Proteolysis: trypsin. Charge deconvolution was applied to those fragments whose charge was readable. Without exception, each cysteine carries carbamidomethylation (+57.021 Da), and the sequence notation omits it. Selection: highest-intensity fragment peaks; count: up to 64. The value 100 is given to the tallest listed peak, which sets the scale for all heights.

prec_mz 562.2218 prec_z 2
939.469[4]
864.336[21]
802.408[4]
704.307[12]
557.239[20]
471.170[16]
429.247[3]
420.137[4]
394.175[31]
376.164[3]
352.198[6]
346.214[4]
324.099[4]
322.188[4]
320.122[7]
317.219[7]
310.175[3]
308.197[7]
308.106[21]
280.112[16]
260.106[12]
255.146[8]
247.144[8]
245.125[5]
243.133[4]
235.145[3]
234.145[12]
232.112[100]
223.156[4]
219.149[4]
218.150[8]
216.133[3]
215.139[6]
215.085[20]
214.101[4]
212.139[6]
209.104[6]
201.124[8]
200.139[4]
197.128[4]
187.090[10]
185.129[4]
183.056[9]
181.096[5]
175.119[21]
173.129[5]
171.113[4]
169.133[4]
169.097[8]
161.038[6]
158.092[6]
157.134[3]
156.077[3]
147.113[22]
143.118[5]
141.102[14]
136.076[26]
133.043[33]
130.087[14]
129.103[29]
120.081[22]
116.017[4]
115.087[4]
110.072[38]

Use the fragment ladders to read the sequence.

Precursor m/z 562.2218 at 2+ works out to 1122.429 Da neutral mass.

Start at 19.018 (water plus a proton) and follow the y series from the C-terminus:
y1 147.113: +128.095 = K
y2 234.145: +87.032 = S
y3 394.175: +160.030 = C(+57.02)
y4 557.239: +163.064 = Y
y5 704.307: +147.068 = F
y6 864.336: +160.029 = C(+57.02)
How far from the last y ion to MH+? 259.10 = a gap that fits C(+57.02) + V, or M + Q (order open)

b ions in order from the N-terminus, measured from a proton (1.007):
b2 260.106: +259.099 = a gap that fits C(+57.02) + V, or M + Q (order open)
b3 420.137: +160.031 = C(+57.02)

That gives (259.099 Da)CFYCSK; these steps do not settle the rest.

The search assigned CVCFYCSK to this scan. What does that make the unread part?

Gap 259.099 -> C[Carbamidomethyl]V (259.099)
Calculated mass 1122.430 Da; observed 1122.429 Da.

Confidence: high
Identified fragments: 120.081: Imm-F, 129.103: y1-H2O, 130.087: y1-NH3, 133.043: a1, 136.076: Imm-Y, 147.113: y1, 216.133: y2-H2O, 232.112: a2, 234.145: y2, 235.145: y2 iso1, 260.106: b2, 280.112: internal CF-CO, 308.106: internal CF, 324.099: internal YC, 376.164: y3-H2O, 394.175: y3, 420.137: b3, 471.170: internal CFY, 557.239: y4, 704.307: y5, 864.336: y6